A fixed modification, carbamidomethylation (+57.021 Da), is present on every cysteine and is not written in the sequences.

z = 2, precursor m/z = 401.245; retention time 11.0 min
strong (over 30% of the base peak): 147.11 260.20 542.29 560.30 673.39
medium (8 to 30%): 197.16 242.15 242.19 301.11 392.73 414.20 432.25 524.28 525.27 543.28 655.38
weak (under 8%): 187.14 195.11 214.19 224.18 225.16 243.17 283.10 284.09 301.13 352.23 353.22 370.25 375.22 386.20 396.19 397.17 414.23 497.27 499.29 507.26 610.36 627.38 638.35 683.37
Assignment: KLQGDLK
ID confidence: near certain, 99%
Calculated monoisotopic mass: 800.4756 Da; Matched intensity: 90%; Cleavages seen: 6 of 6; Measured neutral mass: 800.475 Da
Matched peaks: 147.11 = y1 | 214.19 = a2 | 224.18 = b2-H2O | 225.16 = b2-NH3 | 242.15 = int(LQ) | 242.19 = b2 | 243.17 = y2-NH3 | 260.20 = y2 | 301.11 = int(QGD) | 352.23 = b3-H2O | 353.22 = b3-NH3 | 370.25 = b3 | 375.22 = y3 | 392.73 = precursor-NH3++ | 414.20 = int(LQGD) | 414.23 = y4-H2O | 432.25 = y4 | 524.28 = b5-H2O | 525.27 = b5-NH3 | 542.29 = b5 | 543.28 = y5-NH3 | 560.30 = y5 | 627.38 = a6 | 638.35 = b6-NH3 | 655.38 = b6 | 673.39 = y6

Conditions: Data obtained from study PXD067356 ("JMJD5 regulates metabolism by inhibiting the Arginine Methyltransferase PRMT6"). The study covers Homo sapiens and Mus musculus. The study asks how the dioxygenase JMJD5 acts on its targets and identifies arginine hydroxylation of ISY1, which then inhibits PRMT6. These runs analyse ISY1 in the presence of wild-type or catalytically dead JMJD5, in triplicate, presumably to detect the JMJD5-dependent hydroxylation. Sample conditions: genotype: JMJD5 catalytically dead mutant. Digest: trypsin. Spectra from Orbitrap Fusion Lumos, fragmentation method HCD.